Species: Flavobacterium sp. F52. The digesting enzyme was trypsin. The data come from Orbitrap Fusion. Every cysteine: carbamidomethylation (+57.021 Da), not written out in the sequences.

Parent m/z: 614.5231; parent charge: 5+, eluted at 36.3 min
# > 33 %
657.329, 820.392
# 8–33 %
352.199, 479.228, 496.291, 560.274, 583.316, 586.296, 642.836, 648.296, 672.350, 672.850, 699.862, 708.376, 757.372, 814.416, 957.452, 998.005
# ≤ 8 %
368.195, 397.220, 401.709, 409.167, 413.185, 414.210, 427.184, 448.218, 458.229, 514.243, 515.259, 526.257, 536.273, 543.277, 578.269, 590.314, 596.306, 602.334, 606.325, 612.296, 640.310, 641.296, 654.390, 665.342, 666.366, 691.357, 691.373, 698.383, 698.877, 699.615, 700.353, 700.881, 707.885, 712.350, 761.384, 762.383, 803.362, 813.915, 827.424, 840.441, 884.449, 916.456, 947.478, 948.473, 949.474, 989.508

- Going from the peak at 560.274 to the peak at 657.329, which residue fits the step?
  The spacing of 97.055 matches proline (P), whose residue mass is 97.053.

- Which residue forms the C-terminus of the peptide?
  Arginine (R).

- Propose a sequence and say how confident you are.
  AFGKDEISVKPNGVLDNLTLHYPNEAAR (0.99)

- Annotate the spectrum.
  352.199: int. TLH, 368.195: int. PNGV, 397.220: int. KPNG, 414.210: int. LHY, 448.218: int. FGKD, 479.228: y8²⁺, 515.259: int. TLHY, 560.274: y5, 586.296: y10²⁺, 596.306: int. PNGVLD, 640.310: y6-NH3, 642.836: y11²⁺, 648.296: b6, 657.329: y6, 665.342: y18³⁺, 672.350: b13²⁺, 672.850: b13²⁺ isotope, 699.862: y12²⁺, 757.372: y13²⁺, 761.384: b7, 803.362: y7-NH3, 813.915: y14²⁺, 814.416: y14²⁺ isotope, 820.392: y7, 827.424: b16-NH3²⁺, 884.449: b17-NH3²⁺, 947.478: b9, 957.452: y8

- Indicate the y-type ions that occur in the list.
  y5, y6, y7, y8, y10, y11, y12, y13, y14 and y18.

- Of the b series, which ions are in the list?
  b6, b7, b9 and b13.

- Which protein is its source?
  Multifunctional fusion protein (lpxC, A0A444VYB2, Flavobacterium anhuiense), residues 232 to 259.

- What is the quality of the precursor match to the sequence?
  m/z calculated: 614.5218. Resulting error: +2.1 ppm.